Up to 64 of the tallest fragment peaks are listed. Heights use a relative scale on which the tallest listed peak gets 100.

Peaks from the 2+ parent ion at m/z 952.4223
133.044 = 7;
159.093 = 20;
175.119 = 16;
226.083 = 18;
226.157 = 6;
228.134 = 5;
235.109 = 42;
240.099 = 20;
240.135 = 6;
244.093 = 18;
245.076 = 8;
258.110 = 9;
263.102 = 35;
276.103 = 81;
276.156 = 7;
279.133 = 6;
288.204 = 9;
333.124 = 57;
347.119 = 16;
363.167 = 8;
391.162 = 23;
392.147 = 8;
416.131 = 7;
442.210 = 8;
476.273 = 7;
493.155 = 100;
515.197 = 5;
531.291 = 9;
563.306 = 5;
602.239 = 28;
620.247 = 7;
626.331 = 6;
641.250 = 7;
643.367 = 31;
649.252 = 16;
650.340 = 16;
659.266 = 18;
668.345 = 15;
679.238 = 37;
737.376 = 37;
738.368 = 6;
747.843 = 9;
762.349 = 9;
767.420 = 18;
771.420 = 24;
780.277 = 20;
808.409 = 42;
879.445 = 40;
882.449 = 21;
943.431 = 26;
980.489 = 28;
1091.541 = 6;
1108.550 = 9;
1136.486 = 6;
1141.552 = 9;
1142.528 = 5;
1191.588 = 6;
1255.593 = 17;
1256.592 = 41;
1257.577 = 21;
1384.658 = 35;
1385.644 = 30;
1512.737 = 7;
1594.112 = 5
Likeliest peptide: DFEQEM[+15.9949]QTAASSSSIEK
Posterior probability: 0.50
Alternative assignments: DFEQEM[+15.9949]QTAASSSSLEK, 0.50
The sequence fits with Ile and with Leu.
Observed mass: 1902.830 Da
Peak labels for the leading candidate: 235.11: a2, 263.10: b2, 276.16: y2, 392.15: b3, 476.27: y4, 563.31: y5, 649.25: b5, 650.34: y6, 737.38: y7, 747.84: y14-H2O²⁺, 808.41: y8, 879.45: y9, 980.49: y10, 1108.55: y11, 1191.59: y12-CH4SO, 1255.59: y12

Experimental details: Sampled organism(s): Nematostella vectensis. Sample conditions: material: whole polyps (3 females pooled); strain: North Carolina population; treatment: control (20 °C, normal conditions). The sample was digested using trypsin. Instrument: Q Exactive (fragmentation by HCD).